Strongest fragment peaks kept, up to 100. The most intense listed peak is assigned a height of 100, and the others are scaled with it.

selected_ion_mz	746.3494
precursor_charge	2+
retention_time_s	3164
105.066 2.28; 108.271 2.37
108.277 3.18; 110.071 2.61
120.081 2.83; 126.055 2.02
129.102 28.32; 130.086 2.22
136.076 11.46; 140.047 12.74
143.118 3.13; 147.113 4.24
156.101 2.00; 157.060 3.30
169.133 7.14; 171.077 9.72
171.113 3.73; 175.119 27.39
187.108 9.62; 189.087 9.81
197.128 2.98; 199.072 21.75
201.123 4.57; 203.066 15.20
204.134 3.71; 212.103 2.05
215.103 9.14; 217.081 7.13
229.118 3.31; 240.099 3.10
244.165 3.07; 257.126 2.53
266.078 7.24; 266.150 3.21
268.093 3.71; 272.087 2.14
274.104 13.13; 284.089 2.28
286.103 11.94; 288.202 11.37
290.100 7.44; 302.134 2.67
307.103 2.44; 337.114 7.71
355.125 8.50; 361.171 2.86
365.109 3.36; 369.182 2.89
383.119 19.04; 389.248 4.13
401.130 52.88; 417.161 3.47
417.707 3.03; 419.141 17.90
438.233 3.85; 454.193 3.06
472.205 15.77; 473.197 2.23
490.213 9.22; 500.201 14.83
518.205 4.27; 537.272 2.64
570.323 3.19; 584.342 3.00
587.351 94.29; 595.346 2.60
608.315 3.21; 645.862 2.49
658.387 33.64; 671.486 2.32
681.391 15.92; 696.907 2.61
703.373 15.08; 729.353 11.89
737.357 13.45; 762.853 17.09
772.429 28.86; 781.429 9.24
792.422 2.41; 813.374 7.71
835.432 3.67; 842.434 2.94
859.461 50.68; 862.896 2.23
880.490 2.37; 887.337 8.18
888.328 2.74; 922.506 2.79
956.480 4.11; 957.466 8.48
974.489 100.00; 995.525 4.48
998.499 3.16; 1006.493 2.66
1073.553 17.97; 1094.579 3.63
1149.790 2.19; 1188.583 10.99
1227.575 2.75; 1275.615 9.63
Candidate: ESSDVDSNAPTTLR
Certainty: 99%
Calculated mass: 1490.6849 Da | Share of listed intensity explained: 62% | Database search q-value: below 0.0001 | Source protein: K Homology domain-containing protein (NEMVEDRAFT_v1g170326, A7SGC0) | Precursor neutral mass: 1490.684 Da | Order taken from the database: E1-S2, P10-T11
Interpreted peaks: [(175.119, "y1"), (187.108, "DV-CO internal"), (189.087, "a2"), (199.072, "b2-H2O"), (203.066, "SD internal"), (215.103, "DV internal"), (217.081, "b2"), (272.087, "SSD-H2O internal"), (286.103, "b3-H2O"), (288.202, "y2"), (290.100, "SSD internal"), (302.134, "SDV internal"), (389.248, "y3"), (401.130, "b4-H2O"), (417.161, "SDVD internal"), (419.141, "b4"), (490.213, "a5"), (500.201, "b5-H2O"), (518.205, "b5"), (570.323, "y5-NH3"), (587.351, "y5"), (658.387, "y6"), (772.429, "y7"), (842.434, "y8-NH3"), (859.461, "y8"), (887.337, "b9-H2O"), (888.328, "b9-NH3"), (956.480, "y9-H2O"), (957.466, "y9-NH3"), (974.489, "y9"), (1073.553, "y10"), (1188.583, "y11"), (1275.615, "y12")]

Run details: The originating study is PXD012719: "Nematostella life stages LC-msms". The sample was taken from Nematostella vectensis. Digest: trypsin. Data were collected with HCD fragmentation on Q Exactive.